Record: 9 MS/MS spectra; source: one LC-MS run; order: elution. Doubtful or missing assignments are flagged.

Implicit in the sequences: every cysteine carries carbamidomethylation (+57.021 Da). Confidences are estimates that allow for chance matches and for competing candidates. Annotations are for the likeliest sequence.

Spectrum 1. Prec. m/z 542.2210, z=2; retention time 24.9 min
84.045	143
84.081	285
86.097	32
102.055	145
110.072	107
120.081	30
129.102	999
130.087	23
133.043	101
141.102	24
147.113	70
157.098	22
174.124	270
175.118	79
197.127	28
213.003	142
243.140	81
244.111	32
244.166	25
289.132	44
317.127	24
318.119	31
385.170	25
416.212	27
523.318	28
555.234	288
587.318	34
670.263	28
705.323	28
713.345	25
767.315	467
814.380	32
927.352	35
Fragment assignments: [(129.102, "a2"), (133.043, "Imm-C(cam)"), (157.098, "b2"), (175.118, "y1"), (289.132, "a3"), (317.127, "b3"), (318.119, "y2-NH3"), (555.234, "y4"), (670.263, "y5"), (767.315, "y6"), (927.352, "y7")]
Ranked matches: {"GVCPDGYCR": "99%"}
Specificity: one end was not made by the enzyme

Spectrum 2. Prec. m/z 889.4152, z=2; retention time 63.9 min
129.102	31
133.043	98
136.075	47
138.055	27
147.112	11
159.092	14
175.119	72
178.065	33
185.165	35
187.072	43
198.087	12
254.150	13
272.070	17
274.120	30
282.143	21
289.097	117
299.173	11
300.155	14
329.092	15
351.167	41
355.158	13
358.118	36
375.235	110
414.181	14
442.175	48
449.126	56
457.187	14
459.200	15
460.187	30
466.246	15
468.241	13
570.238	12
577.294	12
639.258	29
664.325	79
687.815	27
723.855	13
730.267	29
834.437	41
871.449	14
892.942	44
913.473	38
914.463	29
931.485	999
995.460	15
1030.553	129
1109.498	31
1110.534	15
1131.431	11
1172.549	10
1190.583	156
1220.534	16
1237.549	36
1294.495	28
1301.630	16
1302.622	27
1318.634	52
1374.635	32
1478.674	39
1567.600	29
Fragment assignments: [(133.043, "Imm-C(cam)"), (175.119, "y1"), (187.072, "b2"), (254.150, "int(VPG)"), (274.120, "int(IC)"), (282.143, "b3-H2O"), (289.097, "int(CQ)"), (300.155, "b3"), (375.235, "y3"), (414.181, "int(CVPG)"), (442.175, "b4-H2O"), (449.126, "int(CQC)"), (459.200, "int(GICQ)"), (460.187, "b4"), (466.246, "y9++"), (570.238, "b5-H2O"), (577.294, "y5"), (664.325, "y6"), (730.267, "b6-H2O"), (834.437, "y8"), (913.473, "y9-H2O"), (914.463, "y9-NH3"), (931.485, "y9"), (1030.553, "y10"), (1190.583, "y11"), (1318.634, "y12"), (1478.674, "y13")]
Ranked matches: {"EGICQCVPGLSSDSLR": "75%"}

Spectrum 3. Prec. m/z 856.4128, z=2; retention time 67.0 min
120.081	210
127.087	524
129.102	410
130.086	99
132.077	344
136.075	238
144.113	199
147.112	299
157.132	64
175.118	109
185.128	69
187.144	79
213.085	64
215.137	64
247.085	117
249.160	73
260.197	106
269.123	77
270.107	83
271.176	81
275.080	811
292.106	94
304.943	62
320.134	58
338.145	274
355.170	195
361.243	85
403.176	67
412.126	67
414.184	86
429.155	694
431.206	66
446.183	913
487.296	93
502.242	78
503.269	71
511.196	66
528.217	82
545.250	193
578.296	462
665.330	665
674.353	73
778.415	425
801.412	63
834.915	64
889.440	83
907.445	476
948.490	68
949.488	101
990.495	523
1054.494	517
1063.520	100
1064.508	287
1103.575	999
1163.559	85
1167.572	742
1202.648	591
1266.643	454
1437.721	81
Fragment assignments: [(129.102, "y1-H2O"), (130.086, "y1-NH3"), (147.112, "y1"), (187.144, "int(TL-CO)"), (215.137, "int(TL)"), (247.085, "a2"), (260.197, "y2"), (271.176, "int(K(+43.01)V)"), (275.080, "b2"), (361.243, "y3"), (429.155, "b3-NH3"), (431.206, "int(CK(+43.01)V)"), (446.183, "b3"), (503.269, "y4-H2O"), (528.217, "b4-NH3"), (545.250, "b4"), (578.296, "y5"), (665.330, "y6"), (778.415, "y7"), (889.440, "y8-H2O"), (907.445, "y8"), (990.495, "y9-CH4SO"), (1054.494, "y9"), (1103.575, "y10-CH4SO"), (1167.572, "y10"), (1202.648, "y11-CH4SO"), (1266.643, "y11")]
Ranked matches: {"NCK(+43.01)VLM(+15.99)ELSGCTLK": "90%"}

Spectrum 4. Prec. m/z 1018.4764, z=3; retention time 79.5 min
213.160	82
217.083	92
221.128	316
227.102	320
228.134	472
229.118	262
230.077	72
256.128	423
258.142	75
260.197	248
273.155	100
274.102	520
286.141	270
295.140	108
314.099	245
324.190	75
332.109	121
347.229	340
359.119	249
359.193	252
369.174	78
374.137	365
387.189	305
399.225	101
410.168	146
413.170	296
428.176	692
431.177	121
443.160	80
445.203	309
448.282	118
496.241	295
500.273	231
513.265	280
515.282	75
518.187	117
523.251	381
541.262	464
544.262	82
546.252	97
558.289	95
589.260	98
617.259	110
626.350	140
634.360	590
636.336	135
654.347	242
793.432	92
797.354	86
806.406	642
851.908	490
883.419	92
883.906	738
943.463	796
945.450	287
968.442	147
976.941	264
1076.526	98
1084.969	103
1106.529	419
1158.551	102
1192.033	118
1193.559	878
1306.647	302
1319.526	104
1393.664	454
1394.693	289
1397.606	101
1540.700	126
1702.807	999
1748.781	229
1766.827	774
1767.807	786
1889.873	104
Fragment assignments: [(213.160, "int(IV)"), (217.083, "int(SE)"), (227.102, "int(PE)"), (229.118, "int(DL)"), (256.128, "b2-NH3"), (260.197, "y2"), (273.155, "b2"), (274.102, "int(TGD)"), (286.141, "int(GDL)"), (314.099, "int(DSE-H2O)"), (332.109, "int(DSE)"), (347.229, "y3"), (374.137, "int(PEM(+15.99))"), (387.189, "int(TGDL)"), (399.225, "int(GDLI)"), (428.176, "b4-NH3"), (431.177, "int(VDSE)"), (445.203, "b4"), (448.282, "y4"), (518.187, "int(DSEW)"), (541.262, "b5-NH3"), (558.289, "b5"), (634.360, "y5"), (654.347, "b6-NH3"), (806.406, "y7"), (851.908, "y15-CH4SO++"), (883.906, "y15++"), (943.463, "y8"), (968.442, "y16-NH3++"), (976.941, "y16++"), (1084.969, "y18++"), (1106.529, "y9"), (1192.033, "y20++"), (1193.559, "y10"), (1306.647, "y11"), (1393.664, "y12"), (1397.606, "b24++"), (1540.700, "y13"), (1702.807, "y15-CH4SO"), (1748.781, "y15-H2O"), (1766.827, "y15")]
Ranked matches: {"(+43.01)-KTGDLIVDSEWPEM(+15.99)SLSYHGDWTSLK": "65%", "K(+43.01)TGDLIVDSEWPEM(+15.99)SLSYHGDWTSLK": "25%"}
The peaks do not settle the modification site.

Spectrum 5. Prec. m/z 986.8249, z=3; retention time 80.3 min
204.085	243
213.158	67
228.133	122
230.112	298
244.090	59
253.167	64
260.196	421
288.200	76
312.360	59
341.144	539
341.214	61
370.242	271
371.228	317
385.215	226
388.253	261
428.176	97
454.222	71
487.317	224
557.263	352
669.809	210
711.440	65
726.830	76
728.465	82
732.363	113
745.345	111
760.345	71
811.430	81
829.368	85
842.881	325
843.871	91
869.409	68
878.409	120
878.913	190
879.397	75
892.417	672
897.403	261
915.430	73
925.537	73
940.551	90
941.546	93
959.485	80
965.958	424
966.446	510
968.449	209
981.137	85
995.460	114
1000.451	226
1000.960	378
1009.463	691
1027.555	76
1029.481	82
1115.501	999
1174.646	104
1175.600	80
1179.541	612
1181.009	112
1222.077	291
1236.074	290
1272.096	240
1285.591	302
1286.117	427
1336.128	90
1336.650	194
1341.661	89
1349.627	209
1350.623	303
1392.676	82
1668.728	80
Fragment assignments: [(213.158, "int(LV)"), (228.133, "int(VQ)"), (244.090, "int(EN)"), (253.167, "b2-NH3"), (260.196, "y2"), (341.144, "int(PDQ)"), (370.242, "y3-H2O"), (371.228, "y3-NH3"), (385.215, "b3"), (388.253, "y3"), (428.176, "int(SPDQ)"), (487.317, "y4"), (557.263, "b5"), (669.809, "b10++"), (711.440, "y6-NH3"), (726.830, "b11++"), (728.465, "y6"), (842.881, "b13++"), (892.417, "b14++"), (940.551, "y8"), (941.546, "y8 isotope"), (965.958, "b15++"), (1000.451, "b16-H2O++"), (1000.960, "b16-NH3++"), (1009.463, "b16++"), (1029.481, "b8-NH3"), (1115.501, "b18++"), (1174.646, "y10"), (1179.541, "b19++"), (1236.074, "b20++"), (1285.591, "b21++"), (1336.128, "y22-NH3++"), (1349.627, "b22++")]
Ranked matches: {"LRDGDRFWYENTMVFSPDQLVQLK as its M+1 isotope": "99%"}

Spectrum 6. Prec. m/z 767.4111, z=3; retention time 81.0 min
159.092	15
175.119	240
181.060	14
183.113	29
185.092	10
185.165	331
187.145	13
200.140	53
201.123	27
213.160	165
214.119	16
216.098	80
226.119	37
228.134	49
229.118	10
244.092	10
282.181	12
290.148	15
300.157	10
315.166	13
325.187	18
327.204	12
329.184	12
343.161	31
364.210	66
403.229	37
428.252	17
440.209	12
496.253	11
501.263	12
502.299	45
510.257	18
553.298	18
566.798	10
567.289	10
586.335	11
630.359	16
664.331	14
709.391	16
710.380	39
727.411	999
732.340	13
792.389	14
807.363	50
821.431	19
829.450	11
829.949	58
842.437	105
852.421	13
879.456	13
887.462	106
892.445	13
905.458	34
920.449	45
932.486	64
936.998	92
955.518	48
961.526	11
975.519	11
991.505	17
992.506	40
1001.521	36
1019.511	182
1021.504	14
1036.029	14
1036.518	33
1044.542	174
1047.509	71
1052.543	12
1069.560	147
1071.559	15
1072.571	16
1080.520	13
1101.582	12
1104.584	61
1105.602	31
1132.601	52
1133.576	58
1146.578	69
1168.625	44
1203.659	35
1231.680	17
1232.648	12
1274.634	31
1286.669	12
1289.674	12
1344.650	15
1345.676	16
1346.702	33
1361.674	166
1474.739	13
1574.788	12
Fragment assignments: -
Ranked matches: not identified

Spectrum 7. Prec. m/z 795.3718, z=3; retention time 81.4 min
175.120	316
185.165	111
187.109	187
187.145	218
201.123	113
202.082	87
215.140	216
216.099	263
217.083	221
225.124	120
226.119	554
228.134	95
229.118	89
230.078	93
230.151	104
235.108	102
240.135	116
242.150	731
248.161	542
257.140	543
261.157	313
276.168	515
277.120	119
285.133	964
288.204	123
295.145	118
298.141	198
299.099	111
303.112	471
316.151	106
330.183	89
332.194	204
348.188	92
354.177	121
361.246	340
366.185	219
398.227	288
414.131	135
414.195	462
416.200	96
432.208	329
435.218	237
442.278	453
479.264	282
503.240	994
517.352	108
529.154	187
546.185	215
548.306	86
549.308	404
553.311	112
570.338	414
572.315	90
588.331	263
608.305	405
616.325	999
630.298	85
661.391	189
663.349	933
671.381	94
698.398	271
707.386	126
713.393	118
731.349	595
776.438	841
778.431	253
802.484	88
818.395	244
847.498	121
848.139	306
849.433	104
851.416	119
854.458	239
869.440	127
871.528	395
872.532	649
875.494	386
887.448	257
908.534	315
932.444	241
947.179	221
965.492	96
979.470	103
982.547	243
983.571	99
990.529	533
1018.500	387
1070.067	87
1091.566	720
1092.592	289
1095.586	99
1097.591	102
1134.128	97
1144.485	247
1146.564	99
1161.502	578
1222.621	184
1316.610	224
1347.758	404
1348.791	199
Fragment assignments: [(187.145, "int(IT-CO)"), (201.123, "int(ID-CO)"), (202.082, "int(SN)"), (215.140, "int(IT)"), (217.083, "int(TD)"), (228.134, "int(IN)"), (229.118, "int(ID)"), (230.078, "int(ND)"), (230.151, "y2-H2O"), (248.161, "y2"), (257.140, "a2"), (285.133, "b2"), (295.145, "int(FF)"), (298.141, "int(IDS-H2O)"), (303.112, "int(NGM)"), (316.151, "int(IDS)"), (361.246, "y3"), (366.185, "b6++"), (414.195, "b3-H2O"), (416.200, "int(INGM)"), (432.208, "b3"), (479.264, "int(FFAI)"), (503.240, "b4"), (549.308, "y5"), (588.331, "a5"), (616.325, "b5"), (663.349, "y6"), (731.349, "b6"), (776.438, "y7"), (818.395, "b7"), (875.494, "y8"), (932.444, "b8"), (990.529, "y9"), (1091.566, "y10"), (1144.485, "b10-NH3"), (1161.502, "b10"), (1222.621, "y11")]
Ranked matches: {"HFFAIDSNNDMTDVINGMITK as its M+1 isotope": "98%"}

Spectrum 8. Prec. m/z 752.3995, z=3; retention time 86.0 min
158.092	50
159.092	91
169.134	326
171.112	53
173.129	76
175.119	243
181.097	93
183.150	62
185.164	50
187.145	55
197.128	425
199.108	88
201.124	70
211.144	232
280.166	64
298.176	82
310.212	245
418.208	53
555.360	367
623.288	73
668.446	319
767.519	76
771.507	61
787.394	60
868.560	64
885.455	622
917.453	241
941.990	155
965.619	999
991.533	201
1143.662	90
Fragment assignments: [(158.092, "y1-NH3"), (175.119, "y1"), (280.166, "int(PTV-H2O)"), (298.176, "int(PTV)"), (555.360, "y5"), (623.288, "b5"), (668.446, "y6"), (767.519, "y7"), (868.560, "y8"), (965.619, "y9")]
Ranked matches: {"NTM(+15.99)FIDSSYTIPTVIGLPLR as its M+1 isotope": "90%"}

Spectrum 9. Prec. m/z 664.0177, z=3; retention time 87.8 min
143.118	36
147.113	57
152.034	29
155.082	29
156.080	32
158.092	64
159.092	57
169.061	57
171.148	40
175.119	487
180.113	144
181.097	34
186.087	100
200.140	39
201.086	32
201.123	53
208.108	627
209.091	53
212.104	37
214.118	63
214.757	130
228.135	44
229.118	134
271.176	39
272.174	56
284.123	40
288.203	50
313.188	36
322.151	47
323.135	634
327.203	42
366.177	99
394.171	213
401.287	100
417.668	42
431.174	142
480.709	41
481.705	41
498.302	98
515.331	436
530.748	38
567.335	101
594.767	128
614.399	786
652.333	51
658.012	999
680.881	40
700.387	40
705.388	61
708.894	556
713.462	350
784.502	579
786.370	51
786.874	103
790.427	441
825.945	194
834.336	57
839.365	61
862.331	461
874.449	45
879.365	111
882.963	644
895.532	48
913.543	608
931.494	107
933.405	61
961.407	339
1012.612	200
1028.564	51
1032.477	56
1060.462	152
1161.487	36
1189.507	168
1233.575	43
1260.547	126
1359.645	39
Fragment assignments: [(155.082, "int(GP)"), (158.092, "y1-NH3"), (175.119, "y1"), (186.087, "int(NA)"), (200.140, "int(NI-CO)"), (201.086, "int(EA)"), (201.123, "int(VE-CO)"), (208.108, "b2-H2O"), (209.091, "b2-NH3"), (212.104, "int(PN)"), (214.118, "int(VN)"), (228.135, "int(NI)"), (229.118, "int(VE)"), (271.176, "y2-NH3"), (288.203, "y2"), (313.188, "int(VVN)"), (322.151, "b3-H2O"), (323.135, "b3-NH3"), (327.203, "int(VNI)"), (394.171, "b4-NH3"), (401.287, "y3"), (498.302, "y4-NH3"), (515.331, "y4"), (614.399, "y5"), (658.012, "parent-H2O+++"), (700.387, "y13-NH3++"), (708.894, "y13++"), (713.462, "y6"), (784.502, "y7"), (790.427, "y14++"), (825.945, "y15++"), (862.331, "b8-NH3"), (874.449, "y16-NH3++"), (879.365, "b8"), (882.963, "y16++"), (895.532, "y8-H2O"), (913.543, "y8"), (931.494, "y17++"), (961.407, "b9-NH3"), (1012.612, "y9"), (1060.462, "b10-NH3"), (1189.507, "b11-NH3"), (1260.547, "b12-NH3")]
Ranked matches: {"QPNAYGPEVVEAVVNIIR with a sodium ion in place of a proton (+21.982 Da); the site is not settled": "90%"}

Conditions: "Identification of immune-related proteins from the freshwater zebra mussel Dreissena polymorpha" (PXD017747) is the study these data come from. The sample is from Dreissena polymorpha. Protease: trypsin. These spectra were measured on Q Exactive HF.